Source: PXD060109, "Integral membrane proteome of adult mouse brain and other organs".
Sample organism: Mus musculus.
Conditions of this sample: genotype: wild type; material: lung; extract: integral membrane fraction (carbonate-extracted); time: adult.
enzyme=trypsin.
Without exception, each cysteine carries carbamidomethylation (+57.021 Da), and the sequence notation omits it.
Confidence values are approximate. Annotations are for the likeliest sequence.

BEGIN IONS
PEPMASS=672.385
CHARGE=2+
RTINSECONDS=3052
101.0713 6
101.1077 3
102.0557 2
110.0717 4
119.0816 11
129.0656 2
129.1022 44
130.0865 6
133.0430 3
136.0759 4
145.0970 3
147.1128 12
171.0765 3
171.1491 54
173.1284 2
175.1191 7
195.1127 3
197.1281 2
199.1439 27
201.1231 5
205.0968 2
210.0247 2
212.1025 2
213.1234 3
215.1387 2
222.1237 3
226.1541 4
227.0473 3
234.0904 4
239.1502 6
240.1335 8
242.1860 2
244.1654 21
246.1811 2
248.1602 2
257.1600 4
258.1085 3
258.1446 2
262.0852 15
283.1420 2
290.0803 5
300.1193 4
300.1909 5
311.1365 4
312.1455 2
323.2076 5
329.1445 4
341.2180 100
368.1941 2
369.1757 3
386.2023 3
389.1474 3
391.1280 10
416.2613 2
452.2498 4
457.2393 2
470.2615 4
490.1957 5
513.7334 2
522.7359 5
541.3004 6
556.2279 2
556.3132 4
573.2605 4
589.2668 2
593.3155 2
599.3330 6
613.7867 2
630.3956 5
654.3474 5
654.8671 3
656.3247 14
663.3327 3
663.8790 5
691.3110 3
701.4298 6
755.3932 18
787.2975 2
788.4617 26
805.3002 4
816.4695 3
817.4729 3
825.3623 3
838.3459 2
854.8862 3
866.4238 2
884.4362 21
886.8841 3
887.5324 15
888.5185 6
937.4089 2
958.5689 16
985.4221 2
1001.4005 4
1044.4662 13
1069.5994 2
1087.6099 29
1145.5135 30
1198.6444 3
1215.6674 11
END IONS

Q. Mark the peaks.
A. 101.0713 [Imm-Q]; 101.1077 [a1]; 102.0557 [Imm-E]; 175.1191 [y1]; 239.1502 [b2-H2O]; 240.1335 [b2-NH3]; 257.1600 [b2]; 258.1446 [internal-AVS]; 311.1365 [internal-QEA-H2O]; 329.1445 [internal-QEA]; 368.1941 [b3-H2O]; 369.1757 [b3-NH3]; 386.2023 [b3]; 416.2613 [y3]; 457.2393 [b4]; 556.3132 [b5]; 599.3330 [y11-H2O++]; 630.3956 [y5]; 663.8790 [precursor-NH3++]; 701.4298 [y6]; 788.4617 [y7]; 887.5324 [y8]; 958.5689 [y9]; 1069.5994 [y10-H2O]; 1087.6099 [y10]; 1198.6444 [y11-NH3]; 1215.6674 [y11]

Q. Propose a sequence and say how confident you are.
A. KQEAVSATIIQR (confidence 99%)

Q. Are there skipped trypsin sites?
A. The peptide has 1, after K1.

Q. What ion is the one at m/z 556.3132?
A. m/z 556.3132 is assigned as b5, that is, the first 5 residues (KQEAV), charge 1+.

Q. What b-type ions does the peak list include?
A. b2, b3, b4 and b5.

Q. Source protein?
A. Sodium channel protein type 7 subunit alpha (Scn7a, B1AYL1), residues 1623 to 1634.